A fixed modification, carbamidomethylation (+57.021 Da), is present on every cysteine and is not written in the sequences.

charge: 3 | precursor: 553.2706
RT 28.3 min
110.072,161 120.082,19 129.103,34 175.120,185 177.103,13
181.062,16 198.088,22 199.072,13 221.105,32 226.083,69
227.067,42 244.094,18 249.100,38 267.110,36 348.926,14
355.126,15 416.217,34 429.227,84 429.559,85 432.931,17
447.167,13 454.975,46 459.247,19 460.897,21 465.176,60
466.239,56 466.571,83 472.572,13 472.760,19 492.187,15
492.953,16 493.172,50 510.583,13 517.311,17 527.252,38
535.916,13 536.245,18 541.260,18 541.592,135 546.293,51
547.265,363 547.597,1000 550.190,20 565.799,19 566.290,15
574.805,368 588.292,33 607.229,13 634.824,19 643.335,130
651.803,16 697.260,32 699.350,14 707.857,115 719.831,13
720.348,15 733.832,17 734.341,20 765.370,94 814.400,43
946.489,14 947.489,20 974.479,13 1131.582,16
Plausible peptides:
#1 QDEHGFISREFHR, very high
Molecular formula: C72H104N24O22; Calculated mass: 1656.7757 Da; Matched intensity: 79%; Bond coverage: 10 of 12; Measured neutral mass: 1656.790 Da; Order not fixed by the main ion series: S8-R9, F11-H12
Fragment matches: imm. H (110.07); imm. F (120.08); y1+ (175.12); b2-H2O+ (226.08); b2-NH3+ (227.07); b2+ (244.09); int EH-H2O (249.10); int EH (267.11); b3-H2O+ (355.13); y6++ (416.22); y10+++ (429.23); y10+++ iso1 (429.56); y3+ (459.25); y7++ (472.76); b4-H2O+ (492.19); b4-NH3+ (493.17); y12+++ (510.58); y8++ (546.29); precursor-H2O+++ (547.27); precursor-NH3+++ (547.60); b5-NH3+ (550.19); y9-H2O++ (565.80); y9-NH3++ (566.29); y9++ (574.81); y4+ (588.29); y10-NH3++ (634.82); y10++ (643.34); b6-NH3+ (697.26); y11++ (707.86); b12-NH3++ (733.83); y12++ (765.37); y6-NH3+ (814.40); y9-NH3+ (1131.58)

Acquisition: The sample analysed here came from Homo sapiens. The protease here was trypsin. The spectra were recorded with HCD fragmentation.